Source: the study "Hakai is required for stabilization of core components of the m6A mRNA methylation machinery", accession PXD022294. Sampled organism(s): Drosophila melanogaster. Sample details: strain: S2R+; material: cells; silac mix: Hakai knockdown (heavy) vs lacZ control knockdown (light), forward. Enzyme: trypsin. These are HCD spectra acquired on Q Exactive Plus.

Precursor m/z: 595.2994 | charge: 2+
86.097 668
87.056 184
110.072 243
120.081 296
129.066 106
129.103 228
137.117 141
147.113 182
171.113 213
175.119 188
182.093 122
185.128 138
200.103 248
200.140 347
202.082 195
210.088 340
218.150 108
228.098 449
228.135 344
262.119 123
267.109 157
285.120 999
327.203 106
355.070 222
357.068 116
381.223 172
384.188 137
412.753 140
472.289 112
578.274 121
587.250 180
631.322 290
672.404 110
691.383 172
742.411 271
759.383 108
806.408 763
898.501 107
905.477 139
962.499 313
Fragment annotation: 147.11 y1, 218.15 y2, 691.38 y7, 806.41 y8, 905.48 y9, 962.50 y10, 228.10 b2, 285.12 b3, 384.19 b4, 129.10 y1-H2O, 200.14 y2-H2O, 742.41 y8-CH4SO, 898.50 y10-CH4SO, 210.09 b2-H2O, 267.11 b3-H2O, 129.07 a1, 200.10 a2, 171.11 int(VA), 228.14 int(AGV), 87.06 immonium N
Peptide: (+42.01)-NAGVDGAM(+15.99)VVAK, 85%
Modifications: acetylation on the N-terminus and oxidation on M8; Calculated mass: 1188.5809 Da; Mass error: +2.8 ppm; Bonds covered: 6 of 11; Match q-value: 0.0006; Measured neutral mass: 1188.584 Da